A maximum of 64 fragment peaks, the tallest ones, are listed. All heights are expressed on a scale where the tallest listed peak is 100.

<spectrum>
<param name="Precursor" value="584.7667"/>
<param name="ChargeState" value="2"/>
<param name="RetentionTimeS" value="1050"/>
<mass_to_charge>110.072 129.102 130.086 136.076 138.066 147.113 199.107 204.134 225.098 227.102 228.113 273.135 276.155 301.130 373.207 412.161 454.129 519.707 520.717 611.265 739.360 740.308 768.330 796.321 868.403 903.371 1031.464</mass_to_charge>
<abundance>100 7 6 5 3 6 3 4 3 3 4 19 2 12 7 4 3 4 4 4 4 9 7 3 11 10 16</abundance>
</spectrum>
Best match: HYEGSTVPEK with a sodium ion in place of a proton (+21.982 Da); the site is not settled (90%)
Source protein: Haptoglobin (LOC100067869, F6XWM5); Protein positions: 272-281; Species: Equus caballus; Precursor neutral mass: 1167.519 Da
Interpreted peaks: {"y1": 147.113, "y2": 276.155, "y3": 373.207, "y8": 868.403, "y9": 1031.464, "b2": 301.130, "b7": 796.321, "y1-18": 129.102, "y1-17": 130.086, "a2": 273.135, "a7": 768.330, "int PE-28": 199.107, "int PE": 227.102, "immonium H": 110.072, "immonium Y": 136.076}

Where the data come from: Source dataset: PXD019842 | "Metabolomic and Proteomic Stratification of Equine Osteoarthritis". Source organism: Equus caballus. The sample: material: synovial fluid; extract: native (no depletion). The enzyme used for digestion was trypsin. Recorded on Q Exactive.